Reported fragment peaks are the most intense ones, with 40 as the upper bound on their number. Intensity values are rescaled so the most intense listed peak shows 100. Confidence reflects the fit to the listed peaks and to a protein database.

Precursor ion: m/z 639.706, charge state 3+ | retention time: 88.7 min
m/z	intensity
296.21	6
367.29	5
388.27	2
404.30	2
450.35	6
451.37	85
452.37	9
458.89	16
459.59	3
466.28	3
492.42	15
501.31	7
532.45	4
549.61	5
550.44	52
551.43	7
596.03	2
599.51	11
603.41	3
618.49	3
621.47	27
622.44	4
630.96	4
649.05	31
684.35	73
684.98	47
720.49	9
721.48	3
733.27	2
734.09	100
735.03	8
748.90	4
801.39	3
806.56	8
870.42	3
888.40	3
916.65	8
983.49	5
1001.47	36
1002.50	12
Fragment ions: 451.37 y1+, 550.44 y2+, 621.47 y3+, 720.49 y4+, 916.65 y6+, 458.89 y6++, 801.39 b4+, 888.40 b5+, 1001.47 b6+, 501.31 b6++, 599.51 b8++, 649.05 b9++, 684.35 b10++, 734.09 b11++, 532.45 y2-H2O+, 603.41 y3-H2O+, 870.42 b5-H2O+, 983.49 b6-H2O+, 492.42 b6-H2O++, 452.37 y1+ isotope, 551.43 y2+ isotope, 622.44 y3+ isotope, 721.48 y4+ isotope, 1002.50 b6+ isotope
Hits:
* [TMTpro]-GM[Oxidation]YESLPVVAVK[TMTpro] [confident, 99%]
Mods: a TMTpro tag on the N-terminus, oxidation on M2 and a TMTpro tag on K12
Elemental formula: C75[13C]14H147N15[15N]4O24S
Monoisotopic mass: 1916.0938 Da
Cleavages seen: 7 of 11
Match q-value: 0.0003
Order not fixed by the main ion series: G1-E4, P7-V8

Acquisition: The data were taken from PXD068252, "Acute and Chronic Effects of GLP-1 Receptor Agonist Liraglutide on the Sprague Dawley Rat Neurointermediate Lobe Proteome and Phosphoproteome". The sample derives from Rattus norvegicus. Trypsin digestion, TMTpro 16-plex labelling, high pH reversed-phase fractionation (20 fractions), optional TiO2/FeNTA phosphopeptide enrichment, nano-LC-MS/MS on Orbitrap Fusion Lumos. Conditions of this sample: material: neurointermediate lobe of pituitary; strain: Sprague Dawley; fraction: 12. The digesting enzyme was trypsin. The fragmentation method was CID, and the measurements were made on Orbitrap Fusion Lumos. Fragment tolerance: 0.5 m/z.